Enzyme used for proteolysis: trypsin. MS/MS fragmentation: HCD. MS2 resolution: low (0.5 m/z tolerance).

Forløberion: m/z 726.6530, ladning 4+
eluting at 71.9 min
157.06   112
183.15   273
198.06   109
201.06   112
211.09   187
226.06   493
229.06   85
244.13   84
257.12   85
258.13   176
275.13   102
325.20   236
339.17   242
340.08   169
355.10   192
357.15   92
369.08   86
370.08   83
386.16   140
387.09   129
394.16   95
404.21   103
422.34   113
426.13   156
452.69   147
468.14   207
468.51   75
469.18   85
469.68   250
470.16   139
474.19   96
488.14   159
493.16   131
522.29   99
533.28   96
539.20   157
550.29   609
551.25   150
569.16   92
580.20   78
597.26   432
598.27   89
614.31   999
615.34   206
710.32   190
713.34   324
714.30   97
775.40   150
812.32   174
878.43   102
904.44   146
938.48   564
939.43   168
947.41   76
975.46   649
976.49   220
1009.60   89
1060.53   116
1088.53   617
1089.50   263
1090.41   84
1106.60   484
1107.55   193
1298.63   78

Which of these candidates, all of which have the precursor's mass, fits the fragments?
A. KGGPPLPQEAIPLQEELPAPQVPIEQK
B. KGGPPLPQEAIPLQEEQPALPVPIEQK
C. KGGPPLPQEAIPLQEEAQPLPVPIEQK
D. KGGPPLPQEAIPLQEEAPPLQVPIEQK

KGGPPLPQEAIPLQEELPAPQVPIEQK (A).

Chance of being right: 99%
Fragment matches: [(226.06, "b3-17"), (257.12, "y2-18"), (258.13, "y2-17"), (275.13, "y2"), (357.15, "y6^2+"), (386.16, "y3-18"), (404.21, "y3"), (452.69, "b9^2+"), (469.68, "y8^2+"), (488.14, "b10^2+"), (522.29, "a6"), (533.28, "b6-17"), (550.29, "b6"), (551.25, "b6 isotope"), (597.26, "y5-17"), (598.27, "y5-17 isotope"), (614.31, "y5"), (615.34, "y5 isotope"), (713.34, "y6"), (714.30, "y6 isotope"), (775.40, "b8"), (904.44, "b9"), (938.48, "y8"), (939.43, "y8 isotope"), (947.41, "a10"), (975.46, "b10"), (976.49, "b10 isotope"), (1009.60, "y9"), (1060.53, "a11"), (1088.53, "b11"), (1106.60, "y10"), (1107.55, "y10 isotope"), (1298.63, "b13")]